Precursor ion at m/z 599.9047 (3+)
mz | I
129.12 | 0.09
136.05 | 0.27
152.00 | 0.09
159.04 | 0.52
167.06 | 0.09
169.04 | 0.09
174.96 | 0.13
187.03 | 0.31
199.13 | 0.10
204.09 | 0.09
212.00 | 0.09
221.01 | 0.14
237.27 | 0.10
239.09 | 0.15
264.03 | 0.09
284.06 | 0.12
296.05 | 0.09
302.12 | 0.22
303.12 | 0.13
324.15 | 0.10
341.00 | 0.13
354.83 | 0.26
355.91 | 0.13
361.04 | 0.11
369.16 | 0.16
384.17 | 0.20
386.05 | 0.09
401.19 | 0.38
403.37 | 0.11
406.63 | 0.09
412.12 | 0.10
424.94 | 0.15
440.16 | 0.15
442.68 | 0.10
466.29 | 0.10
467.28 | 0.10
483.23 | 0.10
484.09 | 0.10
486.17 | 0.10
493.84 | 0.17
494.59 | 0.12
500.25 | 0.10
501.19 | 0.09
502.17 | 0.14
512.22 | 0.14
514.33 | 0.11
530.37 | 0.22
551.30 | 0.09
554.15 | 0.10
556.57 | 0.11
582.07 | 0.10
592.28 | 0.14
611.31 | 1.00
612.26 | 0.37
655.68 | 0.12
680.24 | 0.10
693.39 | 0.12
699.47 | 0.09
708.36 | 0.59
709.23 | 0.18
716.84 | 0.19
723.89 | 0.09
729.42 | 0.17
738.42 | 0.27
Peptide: DADVS(ph)EES(ph)PPPLPER [confident, 99%]
Chemical formula: C69H110N18O34P2
Calculated mass: 1796.6907 Da
Precursor error: +0.9 ppm
Source protein: Tyrosine-protein phosphatase non-receptor type 12 (Ptpn12, P35831)
Residues: 666-680
Observed mass: 1796.692 Da
Residues the ladder does not order: D1-A2, V4-E6, E7-S8, P13-R15
Fragment matches: 159.04 = a2, 169.04 = b2-H2O, 187.03 = b2, 284.06 = b3-H2O, 302.12 = b3, 384.17 = y3-NH3, 401.19 = y3, 403.37 = y7++, 514.33 = y4, 551.30 = y9++, 611.31 = y5, 612.26 = y5 isotope, 699.47 = y11++ or b12++, 708.36 = y6, 709.23 = y6 isotope

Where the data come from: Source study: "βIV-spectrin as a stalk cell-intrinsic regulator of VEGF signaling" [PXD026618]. The sample under study is from Mus musculus. Sample conditions: material: endothelial cells; extract: phosphopeptide enrichment, TiO2. Spectra from Orbitrap Fusion Lumos. Fragment m/z values are accurate only to about 0.5.